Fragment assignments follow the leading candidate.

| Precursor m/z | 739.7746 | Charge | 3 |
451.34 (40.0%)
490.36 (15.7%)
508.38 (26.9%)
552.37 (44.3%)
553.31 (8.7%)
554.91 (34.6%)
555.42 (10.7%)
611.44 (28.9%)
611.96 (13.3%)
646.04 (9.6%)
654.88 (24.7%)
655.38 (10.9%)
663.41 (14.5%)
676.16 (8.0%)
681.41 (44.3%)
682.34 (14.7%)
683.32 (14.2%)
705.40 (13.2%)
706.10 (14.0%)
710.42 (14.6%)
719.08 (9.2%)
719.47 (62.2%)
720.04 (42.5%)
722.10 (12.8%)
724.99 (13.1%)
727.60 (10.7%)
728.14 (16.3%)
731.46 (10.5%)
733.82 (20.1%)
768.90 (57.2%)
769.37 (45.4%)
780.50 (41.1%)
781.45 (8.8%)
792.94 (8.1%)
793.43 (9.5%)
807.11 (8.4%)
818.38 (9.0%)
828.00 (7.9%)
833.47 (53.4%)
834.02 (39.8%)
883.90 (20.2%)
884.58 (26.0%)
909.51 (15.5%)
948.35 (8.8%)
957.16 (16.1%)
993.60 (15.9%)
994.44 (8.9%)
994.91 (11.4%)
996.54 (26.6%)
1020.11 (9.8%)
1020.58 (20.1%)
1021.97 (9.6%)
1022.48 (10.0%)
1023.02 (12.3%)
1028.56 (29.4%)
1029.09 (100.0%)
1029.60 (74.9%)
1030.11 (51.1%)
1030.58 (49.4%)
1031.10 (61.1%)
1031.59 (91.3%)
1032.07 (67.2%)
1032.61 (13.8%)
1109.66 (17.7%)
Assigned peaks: 451.34 -> y1; 552.37 -> y2; 553.31 -> y2 isotope; 554.91 -> b4^2+; 555.42 -> y7^2+; 646.04 -> b6-18^2+; 654.88 -> b6^2+; 663.41 -> y3-18; 676.16 -> y9-17^2+; 681.41 -> y3; 682.34 -> y3 isotope; 710.42 -> b7-18^2+; 719.47 -> b7^2+; 733.82 -> precursor-18^3+; 768.90 -> b8^2+; 780.50 -> y4; 781.45 -> y4 isotope; 833.47 -> b9^2+; 909.51 -> y5; 996.54 -> y6; 1109.66 -> y7
Candidate: (tmtpro)-LK(tmtpro)EELSEVETK(tmtpro) (0.99)
Mods: a TMTpro tag on the N-terminus, a TMTpro tag on K2 and a TMTpro tag on K11
Error: -3.0 ppm
Cleavages seen: 7 of 10
Protein match: Early endosome antigen 1 (EEA1, Q15075)
Measured neutral mass: 2216.302 Da
Residues whose order the peaks leave open: L1-E4

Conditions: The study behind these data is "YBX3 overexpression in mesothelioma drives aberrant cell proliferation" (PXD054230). The material is from Homo sapiens. The sample: material: cultured cells; mixed conditions: mesothelioma patient-derived cell lines 7T, 8T, 13T and healthy primary control cells. The protease here was trypsin. Measured on Orbitrap Fusion Lumos (CID). Expect fragment mass errors of up to 0.5 m/z.